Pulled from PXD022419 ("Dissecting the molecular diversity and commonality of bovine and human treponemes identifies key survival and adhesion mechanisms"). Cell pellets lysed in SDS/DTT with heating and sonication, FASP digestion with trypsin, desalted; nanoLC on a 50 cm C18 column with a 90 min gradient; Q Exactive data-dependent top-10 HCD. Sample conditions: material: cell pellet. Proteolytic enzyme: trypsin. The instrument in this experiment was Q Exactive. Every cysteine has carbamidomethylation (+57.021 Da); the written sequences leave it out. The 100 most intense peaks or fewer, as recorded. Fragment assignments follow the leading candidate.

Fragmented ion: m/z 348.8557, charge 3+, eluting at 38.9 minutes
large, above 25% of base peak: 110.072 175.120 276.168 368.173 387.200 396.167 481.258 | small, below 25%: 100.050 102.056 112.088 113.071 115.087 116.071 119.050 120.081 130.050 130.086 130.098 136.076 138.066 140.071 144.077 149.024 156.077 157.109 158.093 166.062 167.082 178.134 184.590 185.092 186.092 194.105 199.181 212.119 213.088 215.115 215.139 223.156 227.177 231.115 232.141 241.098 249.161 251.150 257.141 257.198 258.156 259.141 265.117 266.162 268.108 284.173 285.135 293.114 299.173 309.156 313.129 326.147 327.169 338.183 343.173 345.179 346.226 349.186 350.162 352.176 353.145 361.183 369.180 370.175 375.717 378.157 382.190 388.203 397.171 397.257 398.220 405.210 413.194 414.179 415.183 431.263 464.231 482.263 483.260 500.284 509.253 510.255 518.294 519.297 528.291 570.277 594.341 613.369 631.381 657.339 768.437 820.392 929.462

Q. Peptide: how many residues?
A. Number of residues: 8.

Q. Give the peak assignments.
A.
  396.167 b3-H2O
  110.072 immonium H
  276.168 y2
  387.200 y3-H2O
  175.120 y1
  158.093 y1-NH3
  405.210 y3
  102.056 a1
  285.135 internal-FH
  518.294 y4
  509.253 b4-H2O
  120.081 immonium F
  631.381 y5
  223.156 internal-HI-CO
  259.141 y2-NH3
  414.179 b3
  112.088 immonium R-NH3
  251.150 internal-HI
  397.171 b3-H2O+i
  613.369 y5-H2O
  500.284 y4-H2O
  199.181 internal-IL-CO
  257.141 internal-FH-CO
  768.437 y6
  194.105 y3-H2O²⁺
  398.220 internal-FHI
  258.156 y2-H2O
  510.255 b4-H2O+i
  375.717 y6-H2O²⁺
  227.177 internal-IL
  157.109 y1-H2O
  415.183 b3+i
  388.203 y3-H2O+i
  519.297 y4+i

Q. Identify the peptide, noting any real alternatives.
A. EFHILETR
Confidence in the match: firm, 99%

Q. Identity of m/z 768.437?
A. mz=768.437; ion=y6; description=the last 6 residues (HILETR), charge 1+

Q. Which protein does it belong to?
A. Pyruvate, phosphate dikinase (ppdK, A0A0B7GVS2, Treponema phagedenis), residues 730 to 737.

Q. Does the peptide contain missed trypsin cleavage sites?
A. Count: 0.

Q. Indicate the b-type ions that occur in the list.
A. b3.